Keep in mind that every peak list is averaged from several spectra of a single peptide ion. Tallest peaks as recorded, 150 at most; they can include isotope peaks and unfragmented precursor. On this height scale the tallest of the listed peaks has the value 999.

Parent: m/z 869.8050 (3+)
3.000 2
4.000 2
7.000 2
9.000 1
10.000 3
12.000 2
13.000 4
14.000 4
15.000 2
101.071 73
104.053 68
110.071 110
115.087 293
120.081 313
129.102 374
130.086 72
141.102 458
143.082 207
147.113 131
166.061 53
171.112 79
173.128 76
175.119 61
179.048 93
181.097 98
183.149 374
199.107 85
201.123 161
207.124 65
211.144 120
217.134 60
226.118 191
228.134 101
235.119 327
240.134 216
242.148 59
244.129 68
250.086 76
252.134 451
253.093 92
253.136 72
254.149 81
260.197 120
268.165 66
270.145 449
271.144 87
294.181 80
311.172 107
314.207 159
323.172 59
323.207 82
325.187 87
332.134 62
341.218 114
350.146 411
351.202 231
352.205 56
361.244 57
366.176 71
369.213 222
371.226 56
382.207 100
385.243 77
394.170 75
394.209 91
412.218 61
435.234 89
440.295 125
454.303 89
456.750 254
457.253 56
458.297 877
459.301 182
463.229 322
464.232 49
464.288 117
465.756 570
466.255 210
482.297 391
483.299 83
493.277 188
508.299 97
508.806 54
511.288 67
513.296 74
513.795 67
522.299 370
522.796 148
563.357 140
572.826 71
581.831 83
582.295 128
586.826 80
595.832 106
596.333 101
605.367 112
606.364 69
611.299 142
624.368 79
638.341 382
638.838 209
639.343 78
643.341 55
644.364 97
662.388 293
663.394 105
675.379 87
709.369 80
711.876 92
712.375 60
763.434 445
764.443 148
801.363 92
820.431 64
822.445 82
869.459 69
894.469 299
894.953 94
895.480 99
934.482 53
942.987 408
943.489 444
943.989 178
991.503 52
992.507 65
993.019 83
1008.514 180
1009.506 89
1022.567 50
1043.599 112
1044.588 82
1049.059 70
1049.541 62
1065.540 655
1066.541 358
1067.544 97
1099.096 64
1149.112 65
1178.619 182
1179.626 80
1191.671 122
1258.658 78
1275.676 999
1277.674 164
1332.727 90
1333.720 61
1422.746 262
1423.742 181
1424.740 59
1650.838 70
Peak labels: 147.11 y1, 260.20 y2, 361.24 y3, 458.30 y4, 605.37 y5, 662.39 y6, 763.43 y7, 894.47 y8, 1008.51 y9, 1065.54 y10, 1178.62 y11, 1275.68 y12, 638.34 y12^2, 1422.75 y13, 711.88 y13^2, 1650.84 y15, 942.99 y17^2, 1049.06 y19^2, 1149.11 y21^2, 822.45 y23^3, 143.08 b2, 240.13 b3, 311.17 b4, 412.22 b5, 511.29 b6, 624.37 b7, 1332.73 b13, 129.10 y1-H2O, 130.09 y1-NH3, 294.18 y5-H2O^2, 991.50 y9-NH3, 1258.66 y12-NH3, 934.48 y17-NH3^2, 394.21 b5-H2O, 493.28 b6-H2O, 115.09 a2, 483.30 a6, 171.11 int(IG), 173.13 int(TV-CO), 181.10 int(PT-H2O), 183.15 int(PI-CO), 199.11 int(PT), 201.12 int(TV), 207.12 int(PH-CO), 211.14 int(PI), 235.12 int(PH), 252.13 int(PAT-H2O), 253.09 int(HD), 268.17 int(PIG), 270.15 int(PAT), 314.21 int(TVL), 350.15 int(PHD), 366.18 int(HDI), 369.21 int(PATV), 382.21 int(PIGN), 385.24 int(ATVL), 463.23 int(PHDI), 482.30 int(PATVL), 104.05 Imm-M, 110.07 Imm-H, 120.08 Imm-F, 253.14 int(PAT-H2O) iso1, 271.14 int(PAT) iso1, 459.30 y4 iso1, 464.23 int(PHDI) iso1, 606.36 y5 iso1, 638.84 y12^2 iso1, 639.34 y12^2 iso2, 663.39 y6 iso1, 712.38 y13^2 iso1, 764.44 y7 iso1, 895.48 y8 iso1, 943.49 y17^2 iso1, 943.99 y17^2 iso2, 992.51 y9-NH3 iso1, 1009.51 y9 iso1, 1066.54 y10 iso1, 1067.54 y10 iso2, 1179.63 y11 iso1, 1333.72 b13 iso1, 1423.74 y13 iso1, 1424.74 y13 iso2
Hits:
* AAPATVLVPHDIFPIGNMTGFPTLK: high
PTMs: none | Calculated monoisotopic mass: 2606.3931 Da | Intensity explained: 70% | Cleavages seen: 21 of 24 | From protein: Protein/nucleic acid deglycase 3 (yajL, Q46948) | Organism: Escherichia coli | Order not fixed by the main ion series: P9-H10, D11-I12

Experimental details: This sample is of Escherichia coli origin. Fragmentation method: HCD.